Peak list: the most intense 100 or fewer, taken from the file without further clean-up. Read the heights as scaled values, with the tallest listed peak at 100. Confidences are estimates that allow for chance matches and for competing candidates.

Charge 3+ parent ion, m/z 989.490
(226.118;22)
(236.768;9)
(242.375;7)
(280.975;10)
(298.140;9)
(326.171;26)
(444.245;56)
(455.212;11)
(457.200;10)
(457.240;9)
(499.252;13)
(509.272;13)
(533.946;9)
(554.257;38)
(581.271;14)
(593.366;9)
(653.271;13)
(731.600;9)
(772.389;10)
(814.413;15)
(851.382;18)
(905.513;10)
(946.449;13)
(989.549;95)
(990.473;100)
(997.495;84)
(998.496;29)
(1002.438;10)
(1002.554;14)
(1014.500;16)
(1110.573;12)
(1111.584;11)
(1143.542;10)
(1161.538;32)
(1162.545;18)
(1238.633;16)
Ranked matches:
1. TGGPPVPHAEAM(ox)PLDELGALPQVNDPAEK, 90%
Mods: oxidation on M12; Chemical formula: C129H204N34O44S; Bond coverage: 9 of 28; Taxon: Chlorobaculum tepidum; Residues the ladder does not order: T1-V6, P7-A9, E10-A11, P13-L17, G18-A19, P21-Q22, V23-D25, P26-K29
Interpreted peaks:
444.25	y4
772.39	y7
997.50	y9
499.25	y9 2+
1110.57	y10
1238.63	y12
509.27	b6
814.41	b9
1014.50	b11
1161.54	b12
581.27	b12 2+
226.12	int PQ
298.14	int PAE
326.17	int PLD
455.21	int PLDE
554.26	int PQVND
653.27	int PHAEAM(ox)
998.50	y9 isotope
1111.58	y10 isotope
1162.55	b12 isotope

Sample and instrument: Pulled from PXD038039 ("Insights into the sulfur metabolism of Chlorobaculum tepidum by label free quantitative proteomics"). Species of origin: Chlorobaculum tepidum TLS. Sample conditions: material: whole cell lysate; time: 40 hours post incubation. Peptides were generated by digestion with trypsin. Precursor fragmentation: HCD.